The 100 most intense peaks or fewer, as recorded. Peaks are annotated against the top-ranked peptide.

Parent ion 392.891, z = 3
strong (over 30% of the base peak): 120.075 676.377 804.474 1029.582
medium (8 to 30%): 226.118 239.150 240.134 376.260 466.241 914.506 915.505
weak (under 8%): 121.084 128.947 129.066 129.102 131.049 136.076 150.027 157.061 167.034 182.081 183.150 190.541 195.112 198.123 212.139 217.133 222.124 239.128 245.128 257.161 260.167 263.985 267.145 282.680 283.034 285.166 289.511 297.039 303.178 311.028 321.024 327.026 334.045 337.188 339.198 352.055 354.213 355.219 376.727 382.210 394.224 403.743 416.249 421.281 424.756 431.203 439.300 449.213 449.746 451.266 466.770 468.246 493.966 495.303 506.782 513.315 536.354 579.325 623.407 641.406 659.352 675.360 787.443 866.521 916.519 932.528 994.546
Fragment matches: y1 (182.081); y3 (466.241); y4 (579.325); y5 (676.377); y6 (804.474); y7 (932.528); y7(2+) (466.770); y8 (1029.582); b2 (245.128); y3-17 (449.213); y5-17 (659.352); y6-17 (787.443); y8-17(2+) (506.782); a2 (217.133); int PQ-28 (198.123); int PQ (226.118); int QK (257.161); int QR (285.166); int PQK (354.213); int PQKP (451.266); int PIQR (495.303); immonium Y (136.076); int PQK M+1 (355.219)
Candidate: FPQKPIQRY
Estimated confidence: almost certain
Modifications: none | Formula: C56H85N15O13 | Calculated mass: 1175.6451 Da | Share of listed intensity explained: 62% | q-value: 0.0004 | Precursor neutral mass: 1175.651 Da

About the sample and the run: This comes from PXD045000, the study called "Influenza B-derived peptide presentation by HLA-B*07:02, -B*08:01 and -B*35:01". Species of origin: Homo sapiens. Recorded for this sample: strain: C1R.B*35:01; material: B-lymphoblastoid cells; genotype: transfected with HLA-B*35:01; treatment: uninfected; extract: HLA class I peptides immunopurified with W6/32 antibody; fraction: pool 2. A protease was not used on the sample before the peptides were measured. These spectra were measured on Q Exactive.